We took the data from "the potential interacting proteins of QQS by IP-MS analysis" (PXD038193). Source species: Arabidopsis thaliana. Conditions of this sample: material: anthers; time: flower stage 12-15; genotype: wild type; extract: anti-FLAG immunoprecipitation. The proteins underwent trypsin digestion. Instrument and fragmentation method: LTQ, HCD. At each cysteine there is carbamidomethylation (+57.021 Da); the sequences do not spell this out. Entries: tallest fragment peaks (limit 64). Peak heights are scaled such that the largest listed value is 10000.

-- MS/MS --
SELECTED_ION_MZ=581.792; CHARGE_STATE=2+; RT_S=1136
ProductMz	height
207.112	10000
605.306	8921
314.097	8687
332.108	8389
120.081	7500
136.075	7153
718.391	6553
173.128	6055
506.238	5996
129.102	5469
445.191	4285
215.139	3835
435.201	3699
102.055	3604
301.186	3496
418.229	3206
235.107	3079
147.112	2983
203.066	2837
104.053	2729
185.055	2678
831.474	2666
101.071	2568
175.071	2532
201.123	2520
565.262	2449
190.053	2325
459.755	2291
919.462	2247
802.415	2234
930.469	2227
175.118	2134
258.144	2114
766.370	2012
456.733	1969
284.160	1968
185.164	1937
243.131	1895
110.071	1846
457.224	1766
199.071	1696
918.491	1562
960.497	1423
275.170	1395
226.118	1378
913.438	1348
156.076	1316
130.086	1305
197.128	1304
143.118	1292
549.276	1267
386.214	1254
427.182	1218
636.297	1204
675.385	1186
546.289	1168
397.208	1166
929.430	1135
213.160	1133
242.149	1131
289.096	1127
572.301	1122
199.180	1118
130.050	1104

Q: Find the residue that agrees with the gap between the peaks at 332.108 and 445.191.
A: Spacing 113.083 -> leucine or isoleucine (L/I), residue mass 113.084.

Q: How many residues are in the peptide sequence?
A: Number of residues: 10.

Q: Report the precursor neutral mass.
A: Neutral mass = 2 × (m/z − 1.00728) = 1161.569 Da.

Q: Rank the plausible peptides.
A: DSELIVACQK (prob. 0.99)

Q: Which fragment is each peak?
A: y5 (605.306), b3-H2O (314.097), b3 (332.108), y6 (718.391), y4 (506.238), y1-H2O (129.102), b4 (445.191), y3 (435.201), E immonium (102.055), y1 (147.112), b2 (203.066), b2-H2O (185.055), y7 (831.474), Q immonium (101.071), a2 (175.071), y2-NH3 (258.144), y2 (275.170), y1-NH3 (130.086), b4-H2O (427.182)

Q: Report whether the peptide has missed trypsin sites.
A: No site was missed.

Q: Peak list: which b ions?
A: b2, b3 and b4.